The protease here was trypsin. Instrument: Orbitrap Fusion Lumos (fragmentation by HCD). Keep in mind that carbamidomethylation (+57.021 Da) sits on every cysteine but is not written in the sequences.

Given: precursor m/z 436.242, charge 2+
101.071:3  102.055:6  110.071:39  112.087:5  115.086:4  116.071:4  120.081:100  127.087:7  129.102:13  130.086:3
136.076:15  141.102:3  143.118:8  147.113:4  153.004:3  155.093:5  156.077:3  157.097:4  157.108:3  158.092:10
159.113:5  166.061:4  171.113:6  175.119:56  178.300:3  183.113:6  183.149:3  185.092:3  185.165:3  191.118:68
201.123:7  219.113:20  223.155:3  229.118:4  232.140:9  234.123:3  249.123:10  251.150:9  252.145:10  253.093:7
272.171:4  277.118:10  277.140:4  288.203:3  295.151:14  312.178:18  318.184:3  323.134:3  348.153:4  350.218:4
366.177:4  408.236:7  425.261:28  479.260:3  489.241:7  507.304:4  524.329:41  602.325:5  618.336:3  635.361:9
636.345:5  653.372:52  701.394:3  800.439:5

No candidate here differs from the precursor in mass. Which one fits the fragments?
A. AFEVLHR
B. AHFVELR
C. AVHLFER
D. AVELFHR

AFEVLHR, choice A.

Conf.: 0.99
Fragment ions: 175.12 = y1 | 312.18 = y2 | 425.26 = y3 | 524.33 = y4 | 653.37 = y5 | 800.44 = y6 | 219.11 = b2 | 348.15 = b3 | 157.11 = y1-H2O | 158.09 = y1-NH3 | 295.15 = y2-NH3 | 408.24 = y3-NH3 | 507.30 = y4-NH3 | 635.36 = y5-H2O | 636.35 = y5-NH3 | 318.18 = y5-H2O²⁺ | 191.12 = a2 | 201.12 = int. EV-CO | 223.16 = int. LH-CO | 229.12 = int. EV | 249.12 = int. FE-CO | 251.15 = int. LH | 277.12 = int. FE | 350.22 = int. VLH | 479.26 = int. EVLH | 102.06 = E immonium | 110.07 = H immonium | 112.09 = R-NH3 immonium | 120.08 = F immonium